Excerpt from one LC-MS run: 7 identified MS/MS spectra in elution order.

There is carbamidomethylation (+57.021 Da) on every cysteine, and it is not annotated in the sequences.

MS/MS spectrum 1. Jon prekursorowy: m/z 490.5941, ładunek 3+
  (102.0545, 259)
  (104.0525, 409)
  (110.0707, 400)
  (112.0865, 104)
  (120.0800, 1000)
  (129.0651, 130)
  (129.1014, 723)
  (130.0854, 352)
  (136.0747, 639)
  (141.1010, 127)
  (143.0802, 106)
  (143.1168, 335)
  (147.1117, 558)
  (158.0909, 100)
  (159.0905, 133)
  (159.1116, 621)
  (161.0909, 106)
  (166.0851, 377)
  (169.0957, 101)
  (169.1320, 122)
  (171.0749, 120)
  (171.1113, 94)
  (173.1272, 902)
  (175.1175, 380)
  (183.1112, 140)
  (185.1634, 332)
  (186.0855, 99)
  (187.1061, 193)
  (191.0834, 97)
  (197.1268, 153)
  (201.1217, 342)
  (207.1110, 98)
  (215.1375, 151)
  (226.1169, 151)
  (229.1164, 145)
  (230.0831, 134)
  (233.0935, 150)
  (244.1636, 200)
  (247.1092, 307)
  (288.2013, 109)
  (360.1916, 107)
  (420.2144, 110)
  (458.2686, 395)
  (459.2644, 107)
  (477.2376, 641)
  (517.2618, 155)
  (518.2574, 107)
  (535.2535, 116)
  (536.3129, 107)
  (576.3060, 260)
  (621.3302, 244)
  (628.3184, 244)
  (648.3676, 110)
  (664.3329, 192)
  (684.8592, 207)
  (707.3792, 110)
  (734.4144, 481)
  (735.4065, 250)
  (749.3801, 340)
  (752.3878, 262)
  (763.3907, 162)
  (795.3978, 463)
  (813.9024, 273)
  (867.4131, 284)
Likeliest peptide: TSAYLAQSPQLYK
ID confidence: high
Mods: none
Molecular formula: C67H104N16O21
Precursor mass error: +2.9 ppm
Matched intensity: 19%
Peak identities:
mz,ion
129.1014,y1-H2O
136.0747,Y immonium
147.1117,y1
130.0854,y1-NH3
735.4065,y6
684.8592,y12++
171.0749,b2-H2O
648.3676,y5
518.2574,b5-H2O
161.0909,a2

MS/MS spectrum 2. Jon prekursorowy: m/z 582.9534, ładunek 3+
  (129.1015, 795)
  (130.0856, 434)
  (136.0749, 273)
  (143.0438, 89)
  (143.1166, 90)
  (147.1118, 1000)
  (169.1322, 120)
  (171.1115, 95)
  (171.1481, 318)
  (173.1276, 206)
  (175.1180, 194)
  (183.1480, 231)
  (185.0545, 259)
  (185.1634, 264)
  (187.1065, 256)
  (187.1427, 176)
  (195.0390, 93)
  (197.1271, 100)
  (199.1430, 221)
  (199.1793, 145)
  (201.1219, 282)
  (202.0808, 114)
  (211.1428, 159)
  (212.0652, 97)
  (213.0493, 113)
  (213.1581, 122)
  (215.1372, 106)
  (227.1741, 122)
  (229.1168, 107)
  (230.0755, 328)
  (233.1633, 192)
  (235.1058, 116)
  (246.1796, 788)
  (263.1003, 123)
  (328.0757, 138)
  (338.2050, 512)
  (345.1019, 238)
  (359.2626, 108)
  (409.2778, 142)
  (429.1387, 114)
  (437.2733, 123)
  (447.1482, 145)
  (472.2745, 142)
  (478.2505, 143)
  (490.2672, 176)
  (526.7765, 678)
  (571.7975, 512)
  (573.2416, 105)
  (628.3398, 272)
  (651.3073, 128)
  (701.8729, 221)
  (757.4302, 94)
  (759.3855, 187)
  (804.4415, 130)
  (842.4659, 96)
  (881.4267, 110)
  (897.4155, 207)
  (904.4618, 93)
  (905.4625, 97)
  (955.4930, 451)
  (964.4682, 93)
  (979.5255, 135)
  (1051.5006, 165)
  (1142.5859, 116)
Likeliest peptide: DNDFIYHDRVPEVK
ID confidence: very high
Mods: none
Molecular formula: C78H115N21O25
Precursor mass error: +0.6 ppm
Matched intensity: 44%
Peak identities:
mz,ion
147.1118,y1
129.1015,y1-H2O
246.1796,y2
571.7975,y9++
130.0856,y1-NH3
230.0755,b2
136.0749,Y immonium
628.3398,y10++
345.1019,b3
701.8729,y11++
759.3855,y12++
490.2672,y8++
472.2745,y4
328.0757,b3-NH3
979.5255,y8
1142.5859,y9
202.0808,a2
213.0493,b2-NH3
212.0652,b2-H2O
842.4659,y7

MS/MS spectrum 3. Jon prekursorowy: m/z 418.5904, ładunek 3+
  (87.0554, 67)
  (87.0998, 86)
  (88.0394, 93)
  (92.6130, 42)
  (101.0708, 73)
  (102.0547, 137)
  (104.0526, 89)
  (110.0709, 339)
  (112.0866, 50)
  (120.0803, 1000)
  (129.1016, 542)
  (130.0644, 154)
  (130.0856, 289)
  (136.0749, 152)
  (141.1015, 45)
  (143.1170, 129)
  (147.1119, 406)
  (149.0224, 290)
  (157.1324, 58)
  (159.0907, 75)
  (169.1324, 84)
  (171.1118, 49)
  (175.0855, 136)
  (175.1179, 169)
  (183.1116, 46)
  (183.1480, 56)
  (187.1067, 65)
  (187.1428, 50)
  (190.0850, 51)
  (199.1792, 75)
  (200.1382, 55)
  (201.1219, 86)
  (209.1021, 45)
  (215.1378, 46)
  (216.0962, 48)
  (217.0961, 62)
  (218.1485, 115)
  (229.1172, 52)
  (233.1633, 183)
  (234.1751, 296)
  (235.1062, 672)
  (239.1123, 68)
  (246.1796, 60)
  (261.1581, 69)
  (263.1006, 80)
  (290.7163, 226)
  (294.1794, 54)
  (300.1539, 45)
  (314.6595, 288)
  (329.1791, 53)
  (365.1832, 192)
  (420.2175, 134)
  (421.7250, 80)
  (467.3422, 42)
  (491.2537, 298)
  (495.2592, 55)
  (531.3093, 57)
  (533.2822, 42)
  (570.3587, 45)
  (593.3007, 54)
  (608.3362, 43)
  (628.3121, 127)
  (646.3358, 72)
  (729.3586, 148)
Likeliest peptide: RKPILDAIEAK
ID confidence: high
Mods: none
Molecular formula: C56H100N16O16
Precursor mass error: -0.8 ppm
Matched intensity: 22%
Peak identities:
mz,ion
129.1016,y1-H2O
147.1119,y1
130.0856,y1-NH3
102.0547,E immonium
218.1485,y2
88.0394,D immonium
201.1219,y2-NH3
646.3358,y6
531.3093,y5
200.1382,y2-H2O
329.1791,y3-H2O
112.0866,R-NH3 immonium
Another precursor seems to contribute: DFFLTHASSAR, charge 3, m/z 417.88; its peaks: y1 175.1179, b2 263.1006, y4 420.2175, y5 491.2537, y6 628.3121, y7 729.3586

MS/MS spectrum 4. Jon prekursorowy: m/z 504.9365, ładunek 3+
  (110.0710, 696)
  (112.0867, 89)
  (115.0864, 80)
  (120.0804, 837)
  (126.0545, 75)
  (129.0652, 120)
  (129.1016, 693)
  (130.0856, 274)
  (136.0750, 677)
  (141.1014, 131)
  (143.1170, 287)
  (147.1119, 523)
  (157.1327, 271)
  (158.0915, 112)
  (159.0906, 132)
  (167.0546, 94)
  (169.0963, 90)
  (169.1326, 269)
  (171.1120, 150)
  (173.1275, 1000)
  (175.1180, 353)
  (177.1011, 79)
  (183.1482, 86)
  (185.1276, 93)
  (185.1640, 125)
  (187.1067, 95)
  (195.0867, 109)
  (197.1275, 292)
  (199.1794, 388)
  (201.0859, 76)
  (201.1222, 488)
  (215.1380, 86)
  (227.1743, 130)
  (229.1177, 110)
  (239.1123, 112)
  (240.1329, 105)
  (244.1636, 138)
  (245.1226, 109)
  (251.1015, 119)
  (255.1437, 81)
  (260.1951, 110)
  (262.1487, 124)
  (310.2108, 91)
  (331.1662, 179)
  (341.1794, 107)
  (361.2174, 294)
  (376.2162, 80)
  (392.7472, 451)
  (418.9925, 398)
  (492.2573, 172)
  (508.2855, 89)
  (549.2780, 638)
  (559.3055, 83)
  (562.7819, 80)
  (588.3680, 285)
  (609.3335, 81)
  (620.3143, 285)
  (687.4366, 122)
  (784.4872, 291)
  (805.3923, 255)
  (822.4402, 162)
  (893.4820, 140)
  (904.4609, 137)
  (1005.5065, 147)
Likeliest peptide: SLLGHTVGGAAGMVSR
ID confidence: very high
Mods: none
Molecular formula: C63H109N21O20S
Precursor mass error: -0.1 ppm
Matched intensity: 37%
Peak identities:
mz,ion
173.1275,a2
110.0710,H immonium
549.2780,y5
201.1222,b2
175.1180,y1
361.2174,y3
620.3143,y6
805.3923,y9
492.2573,y4
822.4402,b9
1005.5065,y11
893.4820,b10
904.4609,y10
262.1487,y2
158.0915,y1-NH3
245.1226,y2-NH3
112.0867,R-NH3 immonium
508.2855,b5
609.3335,b6
562.7819,y12-H2O++
Another precursor seems to contribute: LLPVLVAGTK, charge 2, m/z 505.83; its peaks: y1 147.1119, b2 227.1743, y4 376.2162, y6 588.3680, y7 687.4366, y8 784.4872

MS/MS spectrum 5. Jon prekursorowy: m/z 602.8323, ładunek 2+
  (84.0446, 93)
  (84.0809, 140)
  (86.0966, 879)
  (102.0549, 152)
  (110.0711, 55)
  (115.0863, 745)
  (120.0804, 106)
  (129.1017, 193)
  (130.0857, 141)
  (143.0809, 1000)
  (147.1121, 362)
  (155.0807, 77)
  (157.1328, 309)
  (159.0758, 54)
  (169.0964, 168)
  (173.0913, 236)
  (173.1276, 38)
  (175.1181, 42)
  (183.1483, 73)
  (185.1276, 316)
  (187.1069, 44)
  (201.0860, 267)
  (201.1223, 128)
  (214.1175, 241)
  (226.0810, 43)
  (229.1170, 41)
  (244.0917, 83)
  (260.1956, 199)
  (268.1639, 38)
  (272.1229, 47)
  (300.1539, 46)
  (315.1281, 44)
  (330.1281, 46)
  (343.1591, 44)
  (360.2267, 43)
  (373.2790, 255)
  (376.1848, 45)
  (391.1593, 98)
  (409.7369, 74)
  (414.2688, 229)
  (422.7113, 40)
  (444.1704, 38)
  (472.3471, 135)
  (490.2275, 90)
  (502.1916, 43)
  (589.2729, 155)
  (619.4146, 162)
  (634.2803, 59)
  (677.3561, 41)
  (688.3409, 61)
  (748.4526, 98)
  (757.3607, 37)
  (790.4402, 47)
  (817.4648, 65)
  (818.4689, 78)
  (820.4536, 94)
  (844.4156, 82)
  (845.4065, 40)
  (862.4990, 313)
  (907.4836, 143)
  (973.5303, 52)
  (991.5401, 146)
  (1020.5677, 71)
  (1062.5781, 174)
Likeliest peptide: AAAENEFVLLK
ID confidence: very high
Mods: none
Molecular formula: C55H89N13O17
Precursor mass error: +0.1 ppm
Matched intensity: 70%
Peak identities:
mz,ion
143.0809,b2
86.0966,L/I immonium
115.0863,a2
147.1121,y1
862.4990,y7
201.0860,int(AE)
373.2790,y3
214.1175,b3
173.0913,int(AE-CO)
260.1956,y2
129.1017,y1-H2O
1062.5781,y9
619.4146,y5
102.0549,E immonium
991.5401,y8
130.0857,y1-NH3
84.0809,K-NH3 immonium
472.3471,y4
120.0804,F immonium
748.4526,y6
391.1593,int(NEF)
84.0446,E-H2O immonium
490.2275,int(NEFV)
244.0917,int(EN)
973.5303,y8-H2O
272.1229,int(AAE)
376.1848,int(EFV)
315.1281,int(AEN)
343.1591,b4
360.2267,int(FVL)
226.0810,int(EN-H2O)
444.1704,int(AENE)

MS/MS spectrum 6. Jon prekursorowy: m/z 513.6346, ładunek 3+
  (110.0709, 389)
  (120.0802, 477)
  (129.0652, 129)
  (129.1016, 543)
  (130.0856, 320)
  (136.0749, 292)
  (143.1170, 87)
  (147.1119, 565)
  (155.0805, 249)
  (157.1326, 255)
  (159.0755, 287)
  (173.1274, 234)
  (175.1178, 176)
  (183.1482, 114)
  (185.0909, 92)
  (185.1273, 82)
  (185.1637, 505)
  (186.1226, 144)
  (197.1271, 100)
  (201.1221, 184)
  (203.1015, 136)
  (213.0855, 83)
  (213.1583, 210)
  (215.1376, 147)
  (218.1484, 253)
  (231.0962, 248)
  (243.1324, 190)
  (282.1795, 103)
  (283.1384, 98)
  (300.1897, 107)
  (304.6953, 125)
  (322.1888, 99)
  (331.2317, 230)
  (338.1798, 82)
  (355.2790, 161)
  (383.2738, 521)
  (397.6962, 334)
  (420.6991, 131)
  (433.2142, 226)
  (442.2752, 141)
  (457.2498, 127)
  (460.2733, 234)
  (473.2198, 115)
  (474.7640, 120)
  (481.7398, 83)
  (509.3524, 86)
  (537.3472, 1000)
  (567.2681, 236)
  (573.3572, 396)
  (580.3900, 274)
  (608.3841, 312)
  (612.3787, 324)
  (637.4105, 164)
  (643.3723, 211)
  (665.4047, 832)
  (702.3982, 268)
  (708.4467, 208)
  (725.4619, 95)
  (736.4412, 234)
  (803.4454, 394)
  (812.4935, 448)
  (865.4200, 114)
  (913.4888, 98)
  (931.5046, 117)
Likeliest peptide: RLIPGAGATEIELAK
ID confidence: very high
Mods: none
Molecular formula: C68H119N19O21
Precursor mass error: -0.5 ppm
Matched intensity: 62%
Peak identities:
mz,ion
537.3472,b5
665.4047,b7
147.1119,y1
129.1016,y1-H2O
383.2738,b3
573.3572,y5
803.4454,y7
130.0856,y1-NH3
608.3841,b6
580.3900,a6
702.3982,y6
157.1326,int(LA-CO)
218.1484,y2
155.0805,int(PG)
231.0962,int(TE)
460.2733,y4
736.4412,b8
331.2317,y3
708.4467,a8
243.1324,int(EI)
201.1221,y2-NH3
637.4105,a7
355.2790,a3
215.1376,int(EI-CO)
203.1015,int(TE-CO)
129.0652,int(GA)
457.2498,y9-H2O++
304.6953,b6++
474.7640,b10-H2O++
931.5046,y9
473.2198,int(TEIE)
913.4888,y9-H2O
283.1384,int(PGAG)
509.3524,a5
213.0855,int(TE-H2O)
185.1273,int(LA)

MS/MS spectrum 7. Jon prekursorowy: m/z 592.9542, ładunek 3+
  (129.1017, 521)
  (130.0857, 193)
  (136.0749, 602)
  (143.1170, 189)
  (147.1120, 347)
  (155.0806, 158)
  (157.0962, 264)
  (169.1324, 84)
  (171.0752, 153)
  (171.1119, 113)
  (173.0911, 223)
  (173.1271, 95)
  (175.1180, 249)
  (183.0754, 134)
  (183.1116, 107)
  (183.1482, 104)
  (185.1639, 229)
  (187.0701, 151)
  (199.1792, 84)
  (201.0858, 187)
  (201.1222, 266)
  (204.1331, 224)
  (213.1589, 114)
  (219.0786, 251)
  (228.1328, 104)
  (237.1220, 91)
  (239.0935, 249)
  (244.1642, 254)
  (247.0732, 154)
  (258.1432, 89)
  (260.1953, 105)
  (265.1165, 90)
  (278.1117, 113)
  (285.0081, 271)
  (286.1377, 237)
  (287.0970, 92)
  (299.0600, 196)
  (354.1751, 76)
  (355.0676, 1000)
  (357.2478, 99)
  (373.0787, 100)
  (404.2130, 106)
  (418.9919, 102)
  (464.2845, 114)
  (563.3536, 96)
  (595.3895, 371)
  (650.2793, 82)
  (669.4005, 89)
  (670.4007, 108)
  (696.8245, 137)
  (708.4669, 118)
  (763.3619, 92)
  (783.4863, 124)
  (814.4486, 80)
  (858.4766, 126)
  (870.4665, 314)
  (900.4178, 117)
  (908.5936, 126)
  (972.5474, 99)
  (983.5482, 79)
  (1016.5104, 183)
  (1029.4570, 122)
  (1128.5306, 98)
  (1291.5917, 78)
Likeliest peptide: VGEVTYVEHLMDAEGK
ID confidence: very high
Mods: none
Molecular formula: C77H121N19O27S
Precursor mass error: +0.4 ppm
Matched intensity: 29%
Peak identities:
mz,ion
136.0749,Y immonium
129.1017,a2
147.1120,y1
157.0962,b2
286.1377,b3
204.1331,y2
130.0857,y1-NH3
696.8245,y12++
1029.4570,y9
900.4178,y8
404.2130,y4
1128.5306,y10
763.3619,y7
258.1432,a3
650.2793,y6
1291.5917,y11

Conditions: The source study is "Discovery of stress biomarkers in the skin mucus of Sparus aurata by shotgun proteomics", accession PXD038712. Organism: Sparus aurata. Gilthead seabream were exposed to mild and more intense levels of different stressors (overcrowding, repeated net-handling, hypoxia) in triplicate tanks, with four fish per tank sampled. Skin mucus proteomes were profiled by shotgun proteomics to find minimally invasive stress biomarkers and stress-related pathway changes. The sample: material: skin mucus; treatment: hypoxia. Proteins were proteolysed with trypsin. For these measurements the instrument was Q Exactive.